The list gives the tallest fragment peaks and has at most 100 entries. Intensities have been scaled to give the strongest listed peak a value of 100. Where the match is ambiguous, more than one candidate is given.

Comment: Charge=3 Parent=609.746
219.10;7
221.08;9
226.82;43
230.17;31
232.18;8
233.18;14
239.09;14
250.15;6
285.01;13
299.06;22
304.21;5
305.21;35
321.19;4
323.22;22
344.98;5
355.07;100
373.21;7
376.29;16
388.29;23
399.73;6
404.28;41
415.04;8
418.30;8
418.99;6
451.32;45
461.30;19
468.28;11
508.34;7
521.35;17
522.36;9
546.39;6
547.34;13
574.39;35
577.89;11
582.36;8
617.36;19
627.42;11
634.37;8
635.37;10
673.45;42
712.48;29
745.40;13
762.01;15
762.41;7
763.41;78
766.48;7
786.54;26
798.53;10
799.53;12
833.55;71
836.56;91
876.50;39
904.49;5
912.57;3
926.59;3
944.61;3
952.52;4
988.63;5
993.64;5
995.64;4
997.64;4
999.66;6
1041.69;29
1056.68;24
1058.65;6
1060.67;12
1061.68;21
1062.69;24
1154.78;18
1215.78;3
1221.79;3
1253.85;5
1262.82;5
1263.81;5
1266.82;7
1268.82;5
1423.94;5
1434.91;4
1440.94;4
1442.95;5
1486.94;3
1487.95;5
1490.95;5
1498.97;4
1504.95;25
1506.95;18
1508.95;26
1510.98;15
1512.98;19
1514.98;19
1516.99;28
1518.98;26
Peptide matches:
- (+304.21)-VGLVIGTK(+304.21)K(+304.21) - 0.99
Chemical formula: C66[13C]21H154N14[15N]6O20; Calculated mass: 1826.2175 Da; Matched intensity: 26%; Backbone bonds with an ion: 7 of 8; Protein match: DNA gyrase subunit A (gyrA, Q6MRR7); Neutral mass: 1826.216 Da; Residues the ladder does not order: G6-T7
Ion assignments:
* 451.32 = y1
* 1041.69 = y4
* 521.35 = y4(2+)
* 1154.78 = y5
* 577.89 = y5(2+)
* 1253.85 = y6
* 627.42 = y6(2+)
* 1423.94 = y8
* 712.48 = y8(2+)
* 404.28 = b1
* 461.30 = b2
* 574.39 = b3
* 673.45 = b4
* 786.54 = b5
* 944.61 = b7
* 926.59 = b7-H2O
* 376.29 = a1
* 546.39 = a3
* 305.21 = tag ion

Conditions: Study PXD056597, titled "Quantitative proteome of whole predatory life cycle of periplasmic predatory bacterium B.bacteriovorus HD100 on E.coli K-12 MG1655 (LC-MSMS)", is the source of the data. Sampled organism(s): Bdellovibrio bacteriovorus HD100. The sample: strain: HD100 and K-12 MG1655; material: cell pellet; genotype: wild type; medium: Ca/HEPES buffer. Digestion: trypsin. Acquisition was done on Orbitrap Fusion Lumos.